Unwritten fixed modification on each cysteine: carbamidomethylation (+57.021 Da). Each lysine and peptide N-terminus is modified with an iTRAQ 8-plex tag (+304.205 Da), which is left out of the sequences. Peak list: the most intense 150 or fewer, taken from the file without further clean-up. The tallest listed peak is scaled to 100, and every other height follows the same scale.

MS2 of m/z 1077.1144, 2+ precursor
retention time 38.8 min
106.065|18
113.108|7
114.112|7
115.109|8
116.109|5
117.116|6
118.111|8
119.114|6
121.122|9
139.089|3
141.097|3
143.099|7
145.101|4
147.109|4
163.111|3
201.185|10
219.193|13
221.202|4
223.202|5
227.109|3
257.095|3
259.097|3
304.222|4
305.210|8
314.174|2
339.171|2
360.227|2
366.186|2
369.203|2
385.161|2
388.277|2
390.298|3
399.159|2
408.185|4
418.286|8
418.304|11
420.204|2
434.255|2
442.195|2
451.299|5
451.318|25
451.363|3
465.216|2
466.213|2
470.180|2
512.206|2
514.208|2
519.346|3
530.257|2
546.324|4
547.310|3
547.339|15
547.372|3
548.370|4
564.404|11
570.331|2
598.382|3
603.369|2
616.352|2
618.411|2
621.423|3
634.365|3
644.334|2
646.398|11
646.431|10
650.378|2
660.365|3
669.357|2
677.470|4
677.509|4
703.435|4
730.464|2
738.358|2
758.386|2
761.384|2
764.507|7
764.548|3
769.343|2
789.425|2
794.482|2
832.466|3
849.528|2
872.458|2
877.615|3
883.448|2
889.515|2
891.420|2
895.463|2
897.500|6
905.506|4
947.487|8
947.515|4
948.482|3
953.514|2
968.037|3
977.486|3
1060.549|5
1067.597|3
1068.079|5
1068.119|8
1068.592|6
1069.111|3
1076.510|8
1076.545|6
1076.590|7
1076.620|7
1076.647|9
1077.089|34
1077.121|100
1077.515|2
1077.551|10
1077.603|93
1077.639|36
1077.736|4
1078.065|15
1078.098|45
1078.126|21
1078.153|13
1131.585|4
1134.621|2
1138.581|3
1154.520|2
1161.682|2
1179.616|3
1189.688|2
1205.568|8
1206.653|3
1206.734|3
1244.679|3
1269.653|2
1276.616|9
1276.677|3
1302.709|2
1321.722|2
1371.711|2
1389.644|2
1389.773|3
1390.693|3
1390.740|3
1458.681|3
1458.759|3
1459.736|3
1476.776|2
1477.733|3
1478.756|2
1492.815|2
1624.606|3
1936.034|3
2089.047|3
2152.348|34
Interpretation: LEVGEDEEALSILK
Reliability: 99%
Modified residues: only the fixed ones
Theoretical neutral mass: 2152.2088 Da
Precursor error: +2.5 ppm
Bond coverage: 11 of 13
From protein: Uncharacterized protein (Ahy_B03g061991, A0A444ZT03)
Species: Arachis hypogaea
Interpreted peaks:
mz,ion
451.32,y1
547.34,b2
418.30,b1
564.40,y2
646.40,b3
121.12,tag reporter
1276.62,b9
305.21,tag ion
118.11,tag reporter
1068.12,precursor-18^2+
115.11,tag reporter
1205.57,b8
947.49,b6
764.51,y4
114.11,tag reporter
113.11,tag reporter
119.11,tag reporter
117.12,tag reporter
116.11,tag reporter
703.44,b4
832.47,b5
1206.73,y8
390.30,a1
877.62,y5
547.37,y2-17
519.35,a2
618.41,a3
1371.71,b10-18
1189.69,y8-17

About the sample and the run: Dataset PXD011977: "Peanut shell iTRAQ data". In terms of species, the sample is from Arachis hypogaea. Experimental condition: run type: fraction series; material: shell; extract: high-pH reversed-phase peptide fraction; itraq channels: mixed treatment conditions. Proteolysis: trypsin. The instrument used was TripleTOF 5600.